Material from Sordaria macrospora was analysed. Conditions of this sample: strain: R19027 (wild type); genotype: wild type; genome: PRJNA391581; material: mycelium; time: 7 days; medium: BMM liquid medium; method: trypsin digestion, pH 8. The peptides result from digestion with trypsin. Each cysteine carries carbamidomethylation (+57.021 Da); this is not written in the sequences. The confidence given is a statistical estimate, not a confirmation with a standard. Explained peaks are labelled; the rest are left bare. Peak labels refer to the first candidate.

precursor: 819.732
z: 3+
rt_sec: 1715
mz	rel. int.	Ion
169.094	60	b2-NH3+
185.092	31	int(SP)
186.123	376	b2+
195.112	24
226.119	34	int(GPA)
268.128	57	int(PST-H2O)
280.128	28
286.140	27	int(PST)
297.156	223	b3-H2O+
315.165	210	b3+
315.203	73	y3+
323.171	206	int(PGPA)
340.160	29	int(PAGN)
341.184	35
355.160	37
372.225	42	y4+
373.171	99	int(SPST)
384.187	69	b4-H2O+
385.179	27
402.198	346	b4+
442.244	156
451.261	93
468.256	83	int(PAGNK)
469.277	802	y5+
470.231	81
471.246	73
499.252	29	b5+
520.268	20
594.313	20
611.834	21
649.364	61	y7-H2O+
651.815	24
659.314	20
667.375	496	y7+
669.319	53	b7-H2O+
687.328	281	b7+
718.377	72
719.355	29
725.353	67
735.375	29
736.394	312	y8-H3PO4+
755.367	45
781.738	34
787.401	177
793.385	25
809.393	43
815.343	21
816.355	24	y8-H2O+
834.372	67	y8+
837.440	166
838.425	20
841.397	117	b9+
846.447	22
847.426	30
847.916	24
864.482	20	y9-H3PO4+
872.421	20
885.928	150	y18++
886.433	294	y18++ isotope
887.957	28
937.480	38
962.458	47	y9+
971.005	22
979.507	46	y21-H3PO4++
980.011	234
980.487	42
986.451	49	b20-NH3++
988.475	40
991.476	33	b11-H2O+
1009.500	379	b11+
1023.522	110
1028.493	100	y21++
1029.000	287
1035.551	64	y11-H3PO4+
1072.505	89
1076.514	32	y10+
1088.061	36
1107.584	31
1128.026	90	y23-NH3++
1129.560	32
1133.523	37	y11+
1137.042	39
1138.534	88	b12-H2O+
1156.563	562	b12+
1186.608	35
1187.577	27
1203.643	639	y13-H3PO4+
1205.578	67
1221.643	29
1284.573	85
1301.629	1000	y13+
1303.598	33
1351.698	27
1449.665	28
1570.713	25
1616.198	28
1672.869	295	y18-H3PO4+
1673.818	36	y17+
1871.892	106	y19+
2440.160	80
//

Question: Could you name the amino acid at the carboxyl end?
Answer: Lysine (K).

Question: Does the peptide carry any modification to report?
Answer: Yes, this peptide has phosphorylation on S18.

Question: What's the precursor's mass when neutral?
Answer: Result 2456.174 Da; calc: (m/z − 1.00728) × 3.

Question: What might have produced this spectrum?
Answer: GKESPSTPGPAFPAGNKS[+79.9663]PTPGPAK [0.98]

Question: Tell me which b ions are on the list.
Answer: b2, b3, b4, b5, b7, b9, b11 and b12.

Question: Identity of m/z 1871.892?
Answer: The m/z 1871.892 peak is y19+, meaning the last 19 residues (TPGPAFPAGNKSPTPGPAK), charge 1+.

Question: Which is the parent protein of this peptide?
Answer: Methyltransferase (SMACR_09737, A0A8S8ZEK7), residues 20 to 44.

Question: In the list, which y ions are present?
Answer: y3, y4, y5, y7, y8, y9, y10, y11, y13, y17, y18, y19 and y21.